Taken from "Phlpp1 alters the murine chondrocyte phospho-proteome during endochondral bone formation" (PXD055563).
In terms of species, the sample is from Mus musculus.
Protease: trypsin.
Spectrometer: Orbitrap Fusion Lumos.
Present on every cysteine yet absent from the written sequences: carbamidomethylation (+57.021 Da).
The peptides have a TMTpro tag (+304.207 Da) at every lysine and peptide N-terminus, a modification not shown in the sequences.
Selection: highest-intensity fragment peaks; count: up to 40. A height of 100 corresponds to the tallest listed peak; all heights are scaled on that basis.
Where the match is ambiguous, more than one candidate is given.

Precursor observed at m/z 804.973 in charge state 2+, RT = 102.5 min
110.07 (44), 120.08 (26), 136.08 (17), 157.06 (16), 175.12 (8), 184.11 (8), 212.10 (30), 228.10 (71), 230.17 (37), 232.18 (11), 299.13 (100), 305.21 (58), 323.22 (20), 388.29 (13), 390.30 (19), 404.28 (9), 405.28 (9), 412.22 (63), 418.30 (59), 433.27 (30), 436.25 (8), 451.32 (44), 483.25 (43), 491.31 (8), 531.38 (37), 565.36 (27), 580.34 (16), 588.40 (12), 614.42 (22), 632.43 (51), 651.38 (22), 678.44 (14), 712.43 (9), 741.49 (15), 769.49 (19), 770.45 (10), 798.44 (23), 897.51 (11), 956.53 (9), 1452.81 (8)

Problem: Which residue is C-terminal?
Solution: That is lysine (K).

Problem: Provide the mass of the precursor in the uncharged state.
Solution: 1607.931 Da, found by subtracting 1.00728 from the m/z and multiplying the difference by 2.

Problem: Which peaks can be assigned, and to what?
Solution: imm. F at 120.08 | cleaved tag at 305.21 | a1 at 405.28 | b1 at 433.27 | y1 at 451.32 | b2 at 580.34 | b3 at 651.38 | y3 at 712.43 | a4 at 770.45 | b4 at 798.44 | b5 at 897.51

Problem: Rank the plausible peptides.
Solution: QFAFVNFK, 98%

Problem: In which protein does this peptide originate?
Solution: RNA-binding protein 7 (Rbm7, Q9CQT2), residues 51 to 58.

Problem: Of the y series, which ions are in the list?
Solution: y1 and y3.

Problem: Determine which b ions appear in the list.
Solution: b1, b2, b3, b4 and b5.

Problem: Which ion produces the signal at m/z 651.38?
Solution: At m/z 651.38 the ion is b3, which denotes the first 3 residues (QFA), charge 1+.